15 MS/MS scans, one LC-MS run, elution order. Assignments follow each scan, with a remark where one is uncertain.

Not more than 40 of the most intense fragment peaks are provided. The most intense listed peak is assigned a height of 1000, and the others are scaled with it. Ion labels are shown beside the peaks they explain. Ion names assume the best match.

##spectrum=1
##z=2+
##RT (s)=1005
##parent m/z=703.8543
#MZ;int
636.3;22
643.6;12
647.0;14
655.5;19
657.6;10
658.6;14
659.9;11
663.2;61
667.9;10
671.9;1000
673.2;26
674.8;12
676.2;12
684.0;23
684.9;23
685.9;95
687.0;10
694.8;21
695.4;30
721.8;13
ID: (tmt)-SNLNM(ox)NAAGNR
Estimated confidence: 60%

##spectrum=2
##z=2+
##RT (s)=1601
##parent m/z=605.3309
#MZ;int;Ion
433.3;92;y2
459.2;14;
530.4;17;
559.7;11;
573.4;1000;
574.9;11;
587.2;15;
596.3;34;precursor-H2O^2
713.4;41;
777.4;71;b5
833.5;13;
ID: (tmt)-M(ox)GEVDGK(tmt)
Estimated confidence: 90%
PTMs: a TMT 6/10/11-plex tag on the N-terminus, oxidation on M1 and a TMT 6/10/11-plex tag on K7
Molecular formula: C45[13C]8H90N10[15N]2O17S
Precursor error: -0.3 ppm
Explained intensity: 15%
Backbone bonds with an ion: 1 of 6
Protein match: Dedicator of cytokinesis protein 4 (DOCK4, Q8N1I0)
Order taken from the database: M1-D5, G6-K7

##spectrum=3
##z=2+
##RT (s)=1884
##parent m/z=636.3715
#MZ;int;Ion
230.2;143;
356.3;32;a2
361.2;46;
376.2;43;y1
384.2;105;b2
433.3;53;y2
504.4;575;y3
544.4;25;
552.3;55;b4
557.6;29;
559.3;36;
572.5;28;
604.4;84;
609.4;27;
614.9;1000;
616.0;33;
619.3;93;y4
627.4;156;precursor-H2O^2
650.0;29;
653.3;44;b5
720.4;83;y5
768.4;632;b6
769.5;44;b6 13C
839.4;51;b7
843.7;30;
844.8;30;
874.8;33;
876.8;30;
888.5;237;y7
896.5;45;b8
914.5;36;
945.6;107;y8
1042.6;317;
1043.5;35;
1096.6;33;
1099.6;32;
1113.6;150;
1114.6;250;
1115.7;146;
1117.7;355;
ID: (tmt)-PGPATDAGK(tmt)
Estimated confidence: 99%
PTMs: a TMT 6/10/11-plex tag on the N-terminus and a TMT 6/10/11-plex tag on K9
Molecular formula: C50[13C]8H96N12[15N]2O17
Precursor error: -0.2 ppm
Explained intensity: 44%
Backbone bonds with an ion: 7 of 8
Protein match: Stearoyl-CoA desaturase 5 (SCD5, Q86SK9)
Order taken from the database: P3-A4

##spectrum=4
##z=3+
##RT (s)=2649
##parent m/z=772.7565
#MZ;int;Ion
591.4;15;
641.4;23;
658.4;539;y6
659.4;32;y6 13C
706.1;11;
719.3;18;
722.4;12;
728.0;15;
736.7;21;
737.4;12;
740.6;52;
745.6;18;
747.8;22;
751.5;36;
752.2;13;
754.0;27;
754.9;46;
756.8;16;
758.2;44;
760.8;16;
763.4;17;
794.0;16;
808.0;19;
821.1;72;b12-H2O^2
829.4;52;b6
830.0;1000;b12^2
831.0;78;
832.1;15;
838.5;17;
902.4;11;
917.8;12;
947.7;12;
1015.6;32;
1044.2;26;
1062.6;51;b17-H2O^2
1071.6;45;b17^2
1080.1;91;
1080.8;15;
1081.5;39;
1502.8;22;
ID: (tmt)-GPEQTSGQTAK(tmt)DPSVSIR
Estimated confidence: 90%
PTMs: a TMT 6/10/11-plex tag on the N-terminus and a TMT 6/10/11-plex tag on K11
Molecular formula: C92[13C]8H168N26[15N]2O34
Precursor error: -0.4 ppm
Explained intensity: 68%
Backbone bonds with an ion: 3 of 17
Protein match: Biorientation of chromosomes in cell division protein 1-like 1 (BOD1L1, Q8NFC6)
Order taken from the database: G1-S6, G7-D12, P13-I17

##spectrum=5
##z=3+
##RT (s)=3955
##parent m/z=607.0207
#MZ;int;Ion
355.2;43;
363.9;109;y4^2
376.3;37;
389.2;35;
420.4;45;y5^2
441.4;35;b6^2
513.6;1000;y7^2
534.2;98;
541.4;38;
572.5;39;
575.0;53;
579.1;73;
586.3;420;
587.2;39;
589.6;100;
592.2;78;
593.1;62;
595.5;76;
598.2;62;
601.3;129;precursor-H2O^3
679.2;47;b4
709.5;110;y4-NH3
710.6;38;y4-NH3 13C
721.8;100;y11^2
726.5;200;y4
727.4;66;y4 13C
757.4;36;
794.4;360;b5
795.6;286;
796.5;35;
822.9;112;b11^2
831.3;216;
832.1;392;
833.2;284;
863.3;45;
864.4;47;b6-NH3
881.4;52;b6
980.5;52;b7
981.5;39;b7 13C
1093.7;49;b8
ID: (tmt)-FSNTDSVLPPK(tmt)R
Estimated confidence: 99%
PTMs: a TMT 6/10/11-plex tag on the N-terminus and a TMT 6/10/11-plex tag on K11
Molecular formula: C76[13C]8H137N19[15N]2O23
Precursor error: -0.1 ppm
Explained intensity: 50%
Backbone bonds with an ion: 7 of 11
Protein match: Tyrosyl-DNA phosphodiesterase 1 (TDP1, Q9NUW8)
Order taken from the database: S2-T4, P9-K11

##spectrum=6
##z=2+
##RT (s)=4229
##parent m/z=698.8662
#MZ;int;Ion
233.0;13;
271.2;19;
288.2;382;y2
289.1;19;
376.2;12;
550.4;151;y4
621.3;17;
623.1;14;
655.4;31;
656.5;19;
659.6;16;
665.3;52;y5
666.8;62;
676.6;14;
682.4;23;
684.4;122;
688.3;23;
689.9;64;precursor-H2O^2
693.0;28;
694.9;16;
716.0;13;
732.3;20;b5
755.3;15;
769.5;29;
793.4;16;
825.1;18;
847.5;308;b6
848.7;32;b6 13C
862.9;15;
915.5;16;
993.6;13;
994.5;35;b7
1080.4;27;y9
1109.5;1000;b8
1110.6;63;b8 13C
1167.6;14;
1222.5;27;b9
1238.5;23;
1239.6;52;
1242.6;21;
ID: (tmt)-SSSLQDFDIR
Estimated confidence: 99%
PTMs: a TMT 6/10/11-plex tag on the N-terminus
Molecular formula: C57[13C]4H98N15[15N]O21
Precursor error: -1.3 ppm
Explained intensity: 76%
Backbone bonds with an ion: 6 of 9
Protein match: DNA polymerase epsilon catalytic subunit A (POLE, Q07864)
Order taken from the database: S2-Q5

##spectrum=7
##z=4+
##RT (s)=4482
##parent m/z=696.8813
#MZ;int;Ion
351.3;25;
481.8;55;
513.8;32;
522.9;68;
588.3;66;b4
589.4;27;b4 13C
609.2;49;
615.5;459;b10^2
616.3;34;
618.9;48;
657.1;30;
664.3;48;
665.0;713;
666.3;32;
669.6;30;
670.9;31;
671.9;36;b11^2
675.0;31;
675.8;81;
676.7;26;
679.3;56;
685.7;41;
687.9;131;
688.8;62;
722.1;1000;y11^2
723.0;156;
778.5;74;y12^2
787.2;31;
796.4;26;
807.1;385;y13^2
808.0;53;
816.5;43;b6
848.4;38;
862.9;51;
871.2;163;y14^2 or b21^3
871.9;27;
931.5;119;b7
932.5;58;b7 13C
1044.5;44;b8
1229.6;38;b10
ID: (tmt)-SEAALDDLQGLPEPQHAK(tmt)PGPR
Estimated confidence: 90%
PTMs: a TMT 6/10/11-plex tag on the N-terminus and a TMT 6/10/11-plex tag on K18
Molecular formula: C116[13C]8H200N32[15N]2O38
Precursor error: -0.4 ppm
Explained intensity: 56%
Backbone bonds with an ion: 7 of 21
Protein match: CRACD-like protein (CRACDL, Q6NV74)
Order taken from the database: S1-A4, L5-D6, P12-R22

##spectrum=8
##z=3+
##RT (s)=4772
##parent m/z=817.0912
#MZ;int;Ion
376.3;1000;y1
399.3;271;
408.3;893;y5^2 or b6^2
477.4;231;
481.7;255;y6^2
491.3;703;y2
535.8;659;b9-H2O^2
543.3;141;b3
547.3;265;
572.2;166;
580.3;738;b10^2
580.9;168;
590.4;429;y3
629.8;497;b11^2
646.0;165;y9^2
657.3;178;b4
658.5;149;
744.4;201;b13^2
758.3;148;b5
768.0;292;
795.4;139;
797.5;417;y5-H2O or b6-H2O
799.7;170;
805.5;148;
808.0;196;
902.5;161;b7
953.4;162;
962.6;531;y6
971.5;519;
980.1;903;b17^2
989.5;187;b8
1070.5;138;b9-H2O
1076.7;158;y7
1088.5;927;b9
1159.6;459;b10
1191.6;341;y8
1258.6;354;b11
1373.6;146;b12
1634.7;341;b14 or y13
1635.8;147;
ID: (tmt)-SPENTGSSVAVDNFPQVDK(tmt)
Estimated confidence: 99%
PTMs: a TMT 6/10/11-plex tag on the N-terminus and a TMT 6/10/11-plex tag on K19
Molecular formula: C100[13C]8H171N25[15N]2O37
Precursor error: -0.8 ppm
Explained intensity: 79%
Backbone bonds with an ion: 13 of 18
Protein match: Coiled-coil domain-containing protein 186 (CCDC186, Q7Z3E2)
Order taken from the database: S1-E3, G6-S7, F14-Q16

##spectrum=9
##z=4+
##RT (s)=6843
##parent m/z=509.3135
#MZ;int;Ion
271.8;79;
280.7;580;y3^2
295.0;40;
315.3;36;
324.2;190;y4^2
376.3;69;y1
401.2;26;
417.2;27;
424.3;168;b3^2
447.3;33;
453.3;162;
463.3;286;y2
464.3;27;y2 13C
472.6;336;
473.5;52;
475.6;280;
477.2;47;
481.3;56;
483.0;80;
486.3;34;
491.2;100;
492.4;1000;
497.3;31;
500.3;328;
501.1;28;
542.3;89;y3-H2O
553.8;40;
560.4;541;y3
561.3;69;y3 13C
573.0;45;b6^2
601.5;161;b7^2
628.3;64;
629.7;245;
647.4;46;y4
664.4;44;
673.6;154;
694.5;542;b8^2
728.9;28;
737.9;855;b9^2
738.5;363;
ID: (tmt)-FK(tmt)IPSLGWSPSK(tmt)
Estimated confidence: 99%
PTMs: a TMT 6/10/11-plex tag on the N-terminus, a TMT 6/10/11-plex tag on K2 and a TMT 6/10/11-plex tag on K12
Molecular formula: C89[13C]12H159N18[15N]3O22
Precursor error: -1.6 ppm
Explained intensity: 50%
Backbone bonds with an ion: 7 of 11
Protein match: Protein AHNAK2 (AHNAK2, Q8IVF2)
Order taken from the database: F1-I3, P4-L6

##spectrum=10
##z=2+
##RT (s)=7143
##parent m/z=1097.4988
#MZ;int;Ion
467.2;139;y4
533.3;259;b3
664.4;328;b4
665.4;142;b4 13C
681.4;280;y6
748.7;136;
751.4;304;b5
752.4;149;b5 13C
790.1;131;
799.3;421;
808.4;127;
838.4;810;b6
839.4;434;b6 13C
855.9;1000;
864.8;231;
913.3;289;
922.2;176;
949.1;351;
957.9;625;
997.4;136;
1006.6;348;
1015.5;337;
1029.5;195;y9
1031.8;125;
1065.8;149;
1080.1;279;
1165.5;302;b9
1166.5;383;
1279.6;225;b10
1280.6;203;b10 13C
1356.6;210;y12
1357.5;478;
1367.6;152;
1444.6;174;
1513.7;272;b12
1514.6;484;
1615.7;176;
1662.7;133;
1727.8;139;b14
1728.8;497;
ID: (tmt)-M(ox)GVMSSPTENSFTLDADF
Estimated confidence: 70%
Also possible: (tmt)-MGVM(ox)SSPTENSFTLDADF (20%)
Protein match: Ribonucleoside-diphosphate reductase subunit M2 (RRM2, P31350)

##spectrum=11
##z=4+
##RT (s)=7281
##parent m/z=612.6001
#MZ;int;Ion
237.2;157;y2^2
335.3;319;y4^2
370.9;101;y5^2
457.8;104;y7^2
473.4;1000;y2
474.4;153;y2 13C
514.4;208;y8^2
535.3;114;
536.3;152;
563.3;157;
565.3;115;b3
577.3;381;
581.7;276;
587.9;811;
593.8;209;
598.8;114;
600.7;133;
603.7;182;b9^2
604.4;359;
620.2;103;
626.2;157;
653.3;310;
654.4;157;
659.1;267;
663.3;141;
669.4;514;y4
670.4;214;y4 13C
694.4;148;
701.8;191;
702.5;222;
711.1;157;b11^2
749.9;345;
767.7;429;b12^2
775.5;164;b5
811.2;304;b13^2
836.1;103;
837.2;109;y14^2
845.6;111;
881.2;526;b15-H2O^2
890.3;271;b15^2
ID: (tmt)-TSFPLSESQTLLSSAPVPK(tmt)
Estimated confidence: 90%
PTMs: a TMT 6/10/11-plex tag on the N-terminus and a TMT 6/10/11-plex tag on K19
Molecular formula: C105[13C]8H185N23[15N]2O34
Precursor error: -0.5 ppm
Explained intensity: 50%
Backbone bonds with an ion: 9 of 18
Order taken from the database: T1-F3, P4-L5, S6-Q9, T10-L11, P16-V17, P18-K19

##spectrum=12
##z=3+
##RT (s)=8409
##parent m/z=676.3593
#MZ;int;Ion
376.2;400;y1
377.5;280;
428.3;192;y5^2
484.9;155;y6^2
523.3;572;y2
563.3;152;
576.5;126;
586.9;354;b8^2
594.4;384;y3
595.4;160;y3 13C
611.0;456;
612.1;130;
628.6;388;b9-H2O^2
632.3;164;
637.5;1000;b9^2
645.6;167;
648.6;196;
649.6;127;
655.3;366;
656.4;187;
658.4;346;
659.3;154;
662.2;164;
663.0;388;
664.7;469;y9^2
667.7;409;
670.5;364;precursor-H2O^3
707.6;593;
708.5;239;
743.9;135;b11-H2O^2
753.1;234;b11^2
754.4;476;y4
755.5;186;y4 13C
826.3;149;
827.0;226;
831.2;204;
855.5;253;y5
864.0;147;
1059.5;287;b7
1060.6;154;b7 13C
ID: (tmt)-ELLDMLDLTC(cam)AM(ox)K(tmt)
Estimated confidence: 99%
PTMs: a TMT 6/10/11-plex tag on the N-terminus, carbamidomethylation on C10, oxidation on M12 and a TMT 6/10/11-plex tag on K13
Molecular formula: C81[13C]8H153N17[15N]2O27S3
Precursor error: +0.3 ppm
Explained intensity: 53%
Backbone bonds with an ion: 7 of 12
Protein match: Bromodomain-containing protein 1 (BRD1, O95696)
Order taken from the database: E1-D4, M5-D7

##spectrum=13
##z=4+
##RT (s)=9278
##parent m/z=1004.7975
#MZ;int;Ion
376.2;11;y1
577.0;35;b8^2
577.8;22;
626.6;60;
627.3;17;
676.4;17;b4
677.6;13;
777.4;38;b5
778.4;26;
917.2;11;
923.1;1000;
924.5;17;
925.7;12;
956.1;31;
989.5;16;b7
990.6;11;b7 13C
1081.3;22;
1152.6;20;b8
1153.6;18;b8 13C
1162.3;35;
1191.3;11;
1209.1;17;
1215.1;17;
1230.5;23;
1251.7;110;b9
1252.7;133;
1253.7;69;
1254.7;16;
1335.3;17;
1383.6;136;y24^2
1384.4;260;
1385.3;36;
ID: (tmt)-YLAVTPDYVPPLGNFDVETLDITPHTVTAISAK(tmt)
Estimated confidence: 90%
PTMs: a TMT 6/10/11-plex tag on the N-terminus and a TMT 6/10/11-plex tag on K33
Molecular formula: C180[13C]8H293N39[15N]2O55
Precursor error: +0.2 ppm
Explained intensity: 18%
Backbone bonds with an ion: 6 of 32
Protein match: Fanconi anemia group D2 protein (FANCD2, Q9BXW9)
Order taken from the database: Y1-V4, P6-D7, P10-A32

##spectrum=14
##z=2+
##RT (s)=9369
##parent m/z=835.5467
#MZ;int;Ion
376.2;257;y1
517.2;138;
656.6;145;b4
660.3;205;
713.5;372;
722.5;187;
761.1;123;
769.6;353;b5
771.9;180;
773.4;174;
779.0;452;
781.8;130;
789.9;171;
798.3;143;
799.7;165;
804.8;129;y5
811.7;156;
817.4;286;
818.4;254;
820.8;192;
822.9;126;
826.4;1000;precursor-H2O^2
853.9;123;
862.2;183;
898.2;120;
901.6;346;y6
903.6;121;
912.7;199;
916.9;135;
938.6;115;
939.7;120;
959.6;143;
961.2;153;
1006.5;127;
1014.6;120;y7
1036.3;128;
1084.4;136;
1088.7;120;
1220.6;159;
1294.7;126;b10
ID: (tmt)-LLTVLPSLLDK(tmt)
Estimated confidence: 90%
PTMs: a TMT 6/10/11-plex tag on the N-terminus and a TMT 6/10/11-plex tag on K11
Molecular formula: C73[13C]8H142N14[15N]2O20
Precursor error: -0.4 ppm
Explained intensity: 31%
Backbone bonds with an ion: 4 of 10
Protein match: Coiled-coil alpha-helical rod protein 1 (CCHCR1, Q8TD31)
Order taken from the database: L1-V4, S7-D10

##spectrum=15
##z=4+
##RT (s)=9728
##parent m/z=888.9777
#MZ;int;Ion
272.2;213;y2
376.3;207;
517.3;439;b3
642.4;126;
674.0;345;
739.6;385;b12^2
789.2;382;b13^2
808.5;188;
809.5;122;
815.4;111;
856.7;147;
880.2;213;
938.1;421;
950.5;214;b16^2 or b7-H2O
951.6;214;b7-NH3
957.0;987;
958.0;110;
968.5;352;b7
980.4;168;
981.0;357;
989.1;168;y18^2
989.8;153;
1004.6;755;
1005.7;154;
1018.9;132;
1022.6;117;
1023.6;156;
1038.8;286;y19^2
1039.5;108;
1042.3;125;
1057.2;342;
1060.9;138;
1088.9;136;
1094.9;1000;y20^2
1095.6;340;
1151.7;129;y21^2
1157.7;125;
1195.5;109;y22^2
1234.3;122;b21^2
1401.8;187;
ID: (tmt)-TSVPPQEPVSIIVPIIYDMASGTTQQADIPR
Estimated confidence: 90%
PTMs: a TMT 6/10/11-plex tag on the N-terminus
Molecular formula: C155[13C]4H259N38[15N]O50S
Precursor error: +1.9 ppm
Explained intensity: 38%
Backbone bonds with an ion: 9 of 30
Protein match: Mediator of RNA polymerase II transcription subunit 14 (MED14, O60244)
Order taken from the database: T1-V3, P4-E7, P8-V9, P14-S21, G22-I29, P30-R31

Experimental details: Sampled organism(s): Homo sapiens. Experimental condition: fraction: 18. The proteins underwent trypsin digestion. Fragmentation: CID; instrument: Orbitrap Fusion Lumos. Expect fragment mass errors of up to 0.5 m/z.